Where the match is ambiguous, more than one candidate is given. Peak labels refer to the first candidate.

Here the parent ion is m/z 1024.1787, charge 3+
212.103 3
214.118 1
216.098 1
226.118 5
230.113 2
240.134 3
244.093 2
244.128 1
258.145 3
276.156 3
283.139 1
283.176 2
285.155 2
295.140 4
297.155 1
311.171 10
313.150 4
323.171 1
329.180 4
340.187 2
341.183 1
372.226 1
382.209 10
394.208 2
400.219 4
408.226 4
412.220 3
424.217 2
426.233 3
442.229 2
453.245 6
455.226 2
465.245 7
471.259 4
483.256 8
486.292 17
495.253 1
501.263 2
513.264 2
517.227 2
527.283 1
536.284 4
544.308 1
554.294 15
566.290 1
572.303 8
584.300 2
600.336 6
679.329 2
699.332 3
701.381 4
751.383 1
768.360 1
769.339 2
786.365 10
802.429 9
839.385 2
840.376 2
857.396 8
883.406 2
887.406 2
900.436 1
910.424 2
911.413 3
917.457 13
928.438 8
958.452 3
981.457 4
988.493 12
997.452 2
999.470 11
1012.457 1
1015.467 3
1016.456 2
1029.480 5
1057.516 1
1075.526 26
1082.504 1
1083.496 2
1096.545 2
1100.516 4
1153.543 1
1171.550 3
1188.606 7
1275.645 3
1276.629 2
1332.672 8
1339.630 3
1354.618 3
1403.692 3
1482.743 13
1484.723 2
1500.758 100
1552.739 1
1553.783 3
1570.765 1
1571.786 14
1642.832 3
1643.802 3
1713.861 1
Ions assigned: y2 = 276.156 | y4 = 486.292 | y5 = 600.336 | y6 = 701.381 | y7 = 802.429 | y8 = 917.457 | y9 = 988.493 | y10 = 1075.526 | y11 = 1188.606 | y12 = 1275.645 | y13 = 1332.672 | y14 = 1403.692 | y15 = 1500.758 | y16 = 1571.786 | y17 = 1642.832 | y18 = 1713.861 | b3 = 230.113 | b4 = 329.180 | b5 = 400.219 | b6 = 471.259 | b7 = 572.303 | b18 = 1570.765 | y2-18 = 258.145 | y8-17 = 900.436 | y10-18 = 1057.516 | y15-18 = 1482.743 | y16-18 = 1553.783 | b3-18 = 212.103 | b4-18 = 311.171 | b5-18 = 382.209 | b6-18 = 453.245 | b7-18 = 554.294 | b18-18 = 1552.739 | a5 = 372.226 | a7 = 544.308 | AAA internal = 214.118 | TN internal = 216.098 | PAG internal = 226.118 | AAP internal = 240.134 | NE internal = 244.093 | AAT internal = 244.128 | TNP-18 internal = 295.140 | APAG internal = 297.155 | TNP internal = 313.150 | PLE internal = 340.187 | AATP internal = 341.183 | TNPL internal = 426.233 | PATAT internal = 442.229 | PAGSLS internal = 513.264
Best hit: AASVAATPATATTNEAAAPAGSLSADTTNPLEK, probability 0.99
PTMs: none
Monoisotopic mass: 3069.5102 Da
Error: +1.3 ppm
Intensity explained: 70%
Taxon: Sordaria macrospora

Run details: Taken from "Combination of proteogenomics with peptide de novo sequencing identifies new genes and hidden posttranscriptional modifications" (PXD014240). The sample was prepared from Sordaria macrospora. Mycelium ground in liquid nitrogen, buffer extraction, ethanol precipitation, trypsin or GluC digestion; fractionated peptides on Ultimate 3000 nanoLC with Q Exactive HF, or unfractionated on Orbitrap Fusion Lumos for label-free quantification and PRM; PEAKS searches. Sample conditions: strain: R19027 (wild type); genotype: wild type; genome: PRJNA391581; material: mycelium; time: 7 days; medium: BMM liquid medium; method: trypsin digestion, pH 8. Protease used: trypsin.